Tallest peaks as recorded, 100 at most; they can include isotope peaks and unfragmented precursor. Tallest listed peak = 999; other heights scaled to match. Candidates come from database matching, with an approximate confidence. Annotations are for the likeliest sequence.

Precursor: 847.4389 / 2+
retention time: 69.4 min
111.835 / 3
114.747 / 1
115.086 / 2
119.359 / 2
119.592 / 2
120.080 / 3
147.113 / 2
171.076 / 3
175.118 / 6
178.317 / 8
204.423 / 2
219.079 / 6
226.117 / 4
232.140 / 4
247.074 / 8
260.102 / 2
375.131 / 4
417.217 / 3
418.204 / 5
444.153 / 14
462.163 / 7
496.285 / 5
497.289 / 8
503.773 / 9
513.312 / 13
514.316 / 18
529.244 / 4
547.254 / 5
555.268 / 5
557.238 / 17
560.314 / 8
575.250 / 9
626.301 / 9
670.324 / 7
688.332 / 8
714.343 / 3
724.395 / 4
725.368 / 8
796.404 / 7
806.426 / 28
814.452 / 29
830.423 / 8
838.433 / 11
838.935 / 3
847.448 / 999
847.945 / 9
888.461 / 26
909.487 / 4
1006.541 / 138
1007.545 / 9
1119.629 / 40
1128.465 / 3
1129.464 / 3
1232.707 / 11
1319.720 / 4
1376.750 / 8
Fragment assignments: 175.118 [y1]; 232.140 [y2]; 418.204 [y4]; 555.268 [y5]; 626.301 [y6]; 725.368 [y7]; 796.404 [y8]; 909.487 [y9]; 1006.541 [y10]; 503.773 [y10++]; 1119.629 [y11]; 560.314 [y11++]; 1232.707 [y12]; 1376.750 [y14]; 724.395 [y15++]; 247.074 [b2]; 375.131 [b4]; 462.163 [b5]; 575.250 [b6]; 688.332 [b7]; 444.153 [b5-H2O]; 557.238 [b6-H2O]; 670.324 [b7-H2O]; 219.079 [a2]; 547.254 [a6]; 838.433 [precursor-H2O++]; 838.935 [precursor-H2O++ 13C]; 1007.545 [y10 13C]
Candidate: DMAGSILPIAVAHGEGR
Estimated confidence: confident
Molecular formula: C72H120N22O23S | Calculated monoisotopic mass: 1692.8617 Da | Precursor error: +0.9 ppm | Explained intensity: 24% | Bond coverage: 14 of 16 | Stretches of unproven order: D1-M2, G14-E15

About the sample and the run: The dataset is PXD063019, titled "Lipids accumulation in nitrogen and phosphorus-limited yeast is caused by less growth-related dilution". Species listed for the study: Yarrowia lipolytica and Rhodotorula toruloides. Sample details: strain: IFO0880; material: cells; method: label-free data-dependent acquisition, Orbitrap Fusion Lumos. The proteins underwent trypsin digestion. Fragmentation by HCD.